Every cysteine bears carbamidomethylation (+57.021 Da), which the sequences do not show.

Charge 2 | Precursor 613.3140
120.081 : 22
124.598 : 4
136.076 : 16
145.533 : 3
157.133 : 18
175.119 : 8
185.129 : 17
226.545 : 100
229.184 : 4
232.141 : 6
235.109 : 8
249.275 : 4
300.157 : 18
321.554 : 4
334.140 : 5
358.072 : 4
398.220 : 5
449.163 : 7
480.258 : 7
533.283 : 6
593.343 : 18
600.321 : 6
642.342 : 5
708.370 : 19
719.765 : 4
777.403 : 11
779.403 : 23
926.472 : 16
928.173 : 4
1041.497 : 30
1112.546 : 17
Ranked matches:
1) IADFADIFTGR (confidence 99%)
Molecular formula: C56H84N14O17 | Calculated monoisotopic mass: 1224.6139 Da | Precursor mass error: -0.4 ppm | Explained intensity: 53% | Bonds covered: 9 of 10 | Neutral mass: 1224.613 Da
Fragment annotation: [(120.081, "F immonium"), (157.133, "a2"), (175.119, "y1"), (185.129, "b2"), (232.141, "y2"), (300.157, "b3"), (334.140, "internal ADF"), (480.258, "y4"), (593.343, "y5"), (708.370, "y6"), (779.403, "y7"), (926.472, "y8"), (1041.497, "y9"), (1112.546, "y10")]

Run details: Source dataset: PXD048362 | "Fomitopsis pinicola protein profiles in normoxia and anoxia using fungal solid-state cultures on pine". Biological source: Fomitopsis pinicola. Protein digestion was performed with trypsin. The instrument was Orbitrap Exploris 480.